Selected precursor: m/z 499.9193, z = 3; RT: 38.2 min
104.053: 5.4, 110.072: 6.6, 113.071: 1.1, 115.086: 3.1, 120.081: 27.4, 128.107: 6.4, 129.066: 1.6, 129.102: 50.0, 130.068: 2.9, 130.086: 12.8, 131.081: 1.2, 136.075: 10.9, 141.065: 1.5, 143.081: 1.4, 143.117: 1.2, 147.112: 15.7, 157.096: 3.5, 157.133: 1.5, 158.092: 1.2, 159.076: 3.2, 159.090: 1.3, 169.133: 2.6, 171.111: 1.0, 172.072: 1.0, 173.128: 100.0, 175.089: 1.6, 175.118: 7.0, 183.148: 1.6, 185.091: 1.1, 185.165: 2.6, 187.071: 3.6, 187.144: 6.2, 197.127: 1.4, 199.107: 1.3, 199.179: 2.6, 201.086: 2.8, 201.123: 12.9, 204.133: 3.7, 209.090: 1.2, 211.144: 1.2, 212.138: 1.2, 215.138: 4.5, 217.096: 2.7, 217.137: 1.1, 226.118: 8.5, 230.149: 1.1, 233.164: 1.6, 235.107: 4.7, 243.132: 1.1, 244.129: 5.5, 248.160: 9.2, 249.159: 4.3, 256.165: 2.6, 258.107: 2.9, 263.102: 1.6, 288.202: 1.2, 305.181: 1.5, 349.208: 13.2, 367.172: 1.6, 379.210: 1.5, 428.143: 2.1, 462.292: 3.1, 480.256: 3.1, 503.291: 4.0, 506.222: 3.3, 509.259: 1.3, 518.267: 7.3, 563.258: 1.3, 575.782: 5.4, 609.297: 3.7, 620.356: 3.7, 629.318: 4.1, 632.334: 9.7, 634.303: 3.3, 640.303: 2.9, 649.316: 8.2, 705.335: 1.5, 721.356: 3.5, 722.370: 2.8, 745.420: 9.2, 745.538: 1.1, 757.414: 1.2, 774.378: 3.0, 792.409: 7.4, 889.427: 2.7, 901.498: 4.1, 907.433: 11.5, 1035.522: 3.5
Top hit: SAHALELAAAEESAK
How sure: 90%
Precursor error: -7.3 ppm
Matched intensity: 23%
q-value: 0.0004
Measured neutral mass: 1496.736 Da
Interpreted peaks:
* 110.072 = imm(H)
* 129.102 = y1-18
* 130.086 = y1-17
* 131.081 = a2
* 141.065 = b2-18
* 147.112 = y1
* 159.076 = b2
* 201.123 = y2-17
* 305.181 = y3
* 367.172 = b4
* 480.256 = b5
* 609.297 = b6
* 634.303 = y6
* 705.335 = y7

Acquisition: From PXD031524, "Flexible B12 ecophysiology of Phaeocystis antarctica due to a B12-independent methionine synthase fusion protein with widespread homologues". The analysed material came from Phaeocystis antarctica. Digestion of the proteins employed trypsin. The mass spectrometer used for acquisition was Q Exactive.